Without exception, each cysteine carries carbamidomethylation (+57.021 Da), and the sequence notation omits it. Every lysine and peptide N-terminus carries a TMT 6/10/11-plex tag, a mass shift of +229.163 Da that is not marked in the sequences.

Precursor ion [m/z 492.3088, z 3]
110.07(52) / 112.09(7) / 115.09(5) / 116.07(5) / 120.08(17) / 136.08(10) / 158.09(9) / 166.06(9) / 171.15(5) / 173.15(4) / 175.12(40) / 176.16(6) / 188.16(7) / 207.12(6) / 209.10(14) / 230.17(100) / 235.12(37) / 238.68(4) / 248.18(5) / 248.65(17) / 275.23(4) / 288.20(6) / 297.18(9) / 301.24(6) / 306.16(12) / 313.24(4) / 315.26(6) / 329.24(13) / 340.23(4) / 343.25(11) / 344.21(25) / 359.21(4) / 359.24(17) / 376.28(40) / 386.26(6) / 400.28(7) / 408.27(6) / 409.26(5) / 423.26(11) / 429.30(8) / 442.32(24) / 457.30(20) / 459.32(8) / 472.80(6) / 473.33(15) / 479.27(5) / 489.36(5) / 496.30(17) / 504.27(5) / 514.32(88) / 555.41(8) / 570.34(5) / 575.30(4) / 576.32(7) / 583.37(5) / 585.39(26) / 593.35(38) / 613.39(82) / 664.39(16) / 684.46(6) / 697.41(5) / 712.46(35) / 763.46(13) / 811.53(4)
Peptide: NLGVVVAPHALR
P(correct): 99%
Chemical formula: C64[13C]4H116N19[15N]O16 | Theoretical neutral mass: 1473.8983 Da | Matched intensity: 71% | Source protein: Large ribosomal subunit protein bL9m (Mrpl9, Q99N94) | Taxon: Mus musculus | Order not fixed by the main ion series: none
Assigned peaks:
110.07(52) imm. H / 112.09(7) imm. R-NH3 / 115.09(5) ? / 116.07(5) ? / 120.08(17) ? / 136.08(10) ? / 158.09(9) y1-NH3 / 166.06(9) ? / 171.15(5) ? / 173.15(4) ? / 175.12(40) y1 / 176.16(6) ? / 188.16(7) ? / 207.12(6) int(PH-CO) / 209.10(14) int(HA) / 230.17(100) tag ion / 235.12(37) int(PH) / 238.68(4) ? / 248.18(5) ? / 248.65(17) y4^2 / 275.23(4) ? / 288.20(6) y2 / 297.18(9) y5^2 / 301.24(6) ? / 306.16(12) int(APH) / 313.24(4) ? / 315.26(6) ? / 329.24(13) ? / 340.23(4) ? / 343.25(11) ? / 344.21(25) b1 / 359.21(4) ? / 359.24(17) y3 / 376.28(40) ? / 386.26(6) ? / 400.28(7) ? / 408.27(6) ? / 409.26(5) ? / 423.26(11) ? / 429.30(8) a2 / 442.32(24) ? / 457.30(20) b2 / 459.32(8) ? / 472.80(6) ? / 473.33(15) ? / 479.27(5) y4-NH3 / 489.36(5) ? / 496.30(17) y4 / 504.27(5) ? / 514.32(88) b3 / 555.41(8) ? / 570.34(5) ? / 575.30(4) ? / 576.32(7) y5-NH3 / 583.37(5) ? / 585.39(26) a4 / 593.35(38) y5 / 613.39(82) b4 / 664.39(16) y6 / 684.46(6) a5 / 697.41(5) ? / 712.46(35) b5 / 763.46(13) y7 / 811.53(4) b6

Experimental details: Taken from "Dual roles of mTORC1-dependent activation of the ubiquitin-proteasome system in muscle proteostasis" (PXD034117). Biological source: Mus musculus. Recorded for this sample: material: skeletal muscle. Digestion protease: trypsin. MS instrument: Q Exactive HF.